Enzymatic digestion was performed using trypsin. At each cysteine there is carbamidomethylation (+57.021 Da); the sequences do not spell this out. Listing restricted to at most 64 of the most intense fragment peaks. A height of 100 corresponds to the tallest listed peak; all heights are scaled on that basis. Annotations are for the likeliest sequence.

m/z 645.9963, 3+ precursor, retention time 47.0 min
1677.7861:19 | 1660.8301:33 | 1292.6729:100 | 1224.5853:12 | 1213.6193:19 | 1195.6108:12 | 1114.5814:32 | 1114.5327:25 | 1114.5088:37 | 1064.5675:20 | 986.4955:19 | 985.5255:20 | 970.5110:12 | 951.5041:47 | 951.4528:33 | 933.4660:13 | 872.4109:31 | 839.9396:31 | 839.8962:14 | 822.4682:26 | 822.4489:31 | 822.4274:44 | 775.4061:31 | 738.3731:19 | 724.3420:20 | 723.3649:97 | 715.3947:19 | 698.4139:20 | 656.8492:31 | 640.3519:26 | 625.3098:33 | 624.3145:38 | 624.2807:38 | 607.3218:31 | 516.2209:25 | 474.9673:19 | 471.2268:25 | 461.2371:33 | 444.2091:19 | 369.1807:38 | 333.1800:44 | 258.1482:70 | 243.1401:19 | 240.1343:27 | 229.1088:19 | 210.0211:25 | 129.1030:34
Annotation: y3 (333.1800), y4 (461.2371), y6 (723.3649), y7 (822.4274), y9 (1064.5675), y10 (1195.6108), y11 (1292.6729), y13^2+ (775.4061), b3 (258.1482), b5 (516.2209), b8 (872.4109), b10 (1114.5327), b11 (1213.6193), b11^2+ (607.3218), b12^2+ (656.8492), b13^2+ (738.3731), b15 (1660.8301), y1-H2O (129.1030), y4-NH3 (444.2091), y8-H2O (933.4660), b3-H2O (240.1343), b4-H2O (369.1807), b7-NH3 (724.3420), int(PMIE) (471.2268)
Assignment: SGIEEKPMIEVVYQGEK (0.99)
Chemical formula: C85H138N20O29S
Theoretical neutral mass: 1934.9659 Da
Share of listed intensity explained: 59%
Cleavages seen: 12 of 16
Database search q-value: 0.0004